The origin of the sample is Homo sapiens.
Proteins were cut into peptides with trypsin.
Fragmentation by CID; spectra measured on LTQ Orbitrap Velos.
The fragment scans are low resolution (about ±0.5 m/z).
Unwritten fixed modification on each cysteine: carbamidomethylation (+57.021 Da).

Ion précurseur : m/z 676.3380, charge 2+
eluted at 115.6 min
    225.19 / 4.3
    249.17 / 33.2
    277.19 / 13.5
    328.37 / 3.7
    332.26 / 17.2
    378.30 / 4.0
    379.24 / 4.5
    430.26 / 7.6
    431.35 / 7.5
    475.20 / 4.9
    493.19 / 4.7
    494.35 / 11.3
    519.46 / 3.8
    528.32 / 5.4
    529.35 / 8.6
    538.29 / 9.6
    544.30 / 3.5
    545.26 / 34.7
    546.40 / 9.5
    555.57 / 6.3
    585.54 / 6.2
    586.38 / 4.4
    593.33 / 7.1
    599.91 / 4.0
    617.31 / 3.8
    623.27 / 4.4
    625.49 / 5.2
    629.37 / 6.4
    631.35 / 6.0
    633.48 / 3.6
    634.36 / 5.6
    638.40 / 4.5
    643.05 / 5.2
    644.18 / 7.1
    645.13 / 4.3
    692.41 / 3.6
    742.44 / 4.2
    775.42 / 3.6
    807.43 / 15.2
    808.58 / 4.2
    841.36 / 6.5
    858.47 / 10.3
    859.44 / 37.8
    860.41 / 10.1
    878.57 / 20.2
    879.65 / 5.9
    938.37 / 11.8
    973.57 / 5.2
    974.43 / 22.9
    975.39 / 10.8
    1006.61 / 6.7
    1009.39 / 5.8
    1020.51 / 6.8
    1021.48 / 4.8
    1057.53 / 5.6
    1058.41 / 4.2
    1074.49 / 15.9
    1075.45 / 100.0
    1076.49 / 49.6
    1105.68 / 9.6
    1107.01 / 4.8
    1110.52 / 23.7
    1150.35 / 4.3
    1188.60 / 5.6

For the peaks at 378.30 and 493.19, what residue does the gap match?
The distance between the peaks is 114.89, which fits the residue mass of aspartate (D), 115.03.

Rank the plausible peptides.
YITDWQNVFR[+10.0083] [near certain, 99%]

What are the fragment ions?
1075.45: y8
1076.49: y8 isotope
859.44: y6
545.26: y4
249.17: a2
974.43: y7
332.26: y2
807.43: b6
277.19: b2
975.39: y7 isotope
860.41: y6 isotope
538.29: y8^2
546.40: y4 isotope
529.35: y8-18^2
430.26: y6^2
1020.51: b8
1188.60: y9
1057.53: y8-18
528.32: y4-17
475.20: b4-18
1021.48: b8 isotope
493.19: b4
1058.41: y8-18 isotope
808.58: b6 isotope
378.30: b3

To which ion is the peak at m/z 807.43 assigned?
m/z 807.43 represents b6, namely the first 6 residues (YITDWQ), charge 1+.

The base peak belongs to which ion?
The ion observed at m/z 1075.45 is y8. It represents the last 8 residues (TDWQNVFR), charge 1+.

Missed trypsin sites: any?
No.